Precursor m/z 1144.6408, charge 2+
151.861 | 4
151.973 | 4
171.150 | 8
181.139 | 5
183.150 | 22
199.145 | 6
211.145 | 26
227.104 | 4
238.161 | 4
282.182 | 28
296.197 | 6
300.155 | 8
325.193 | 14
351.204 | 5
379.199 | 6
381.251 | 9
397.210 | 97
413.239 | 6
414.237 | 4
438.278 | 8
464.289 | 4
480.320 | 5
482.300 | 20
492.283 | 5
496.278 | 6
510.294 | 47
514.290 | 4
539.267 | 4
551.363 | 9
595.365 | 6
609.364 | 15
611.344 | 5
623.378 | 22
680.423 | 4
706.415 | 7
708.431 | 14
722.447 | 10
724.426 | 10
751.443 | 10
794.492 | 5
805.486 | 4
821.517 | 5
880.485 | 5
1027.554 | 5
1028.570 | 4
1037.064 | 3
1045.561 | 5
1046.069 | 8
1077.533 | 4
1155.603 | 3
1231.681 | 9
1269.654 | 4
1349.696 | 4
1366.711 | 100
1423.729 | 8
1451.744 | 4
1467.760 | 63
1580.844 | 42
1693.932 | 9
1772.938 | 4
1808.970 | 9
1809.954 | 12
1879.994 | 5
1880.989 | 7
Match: VVPLADIITPNQFEAELLSGR[+6.0201] 0.99
Modified residues: a heavy SILAC label on R21
Elemental formula: C97[13C]6H168N26O32
Monoisotopic mass: 2287.2519 Da
Precursor error: +6.6 ppm
Neutral mass: 2287.267 Da
Residues the ladder does not order: N11-Q12, A15-E16
What each peak is: a2 171.15 | y1 181.14 | internal PL-28 183.15 | b2 199.15 | internal PL 211.15 | y2 238.16 | internal PLA 282.18 | b3 296.20 | internal LAD 300.16 | y3 325.19 | internal VPLA 381.25 | internal PLAD 397.21 | internal LADI 413.24 | y4 438.28 | b5 480.32 | internal PLADI 510.29 | y5 551.36 | internal PLADII 623.38 | b7 708.43 | y7 751.44 | b8 821.52 | y8 880.49 | y9 1027.55 | y19-17(2+) 1037.06 | y19(2+) 1045.56 | y19(2+) iso1 1046.07 | y11 1269.65 | y12-17 1349.70 | y12 1366.71 | y13 1467.76 | y14 1580.84 | y15 1693.93 | y16 1808.97 | y17 1879.99 | y17 iso1 1880.99

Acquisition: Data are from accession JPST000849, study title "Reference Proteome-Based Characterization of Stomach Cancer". This sample is of Homo sapiens origin. Conditions of this sample: strain: SNU-16; material: cells; health: stomach cancer; fraction: fraction 6. Proteins were subjected to digestion with trypsin. Fragmentation by HCD; spectra measured on Q Exactive.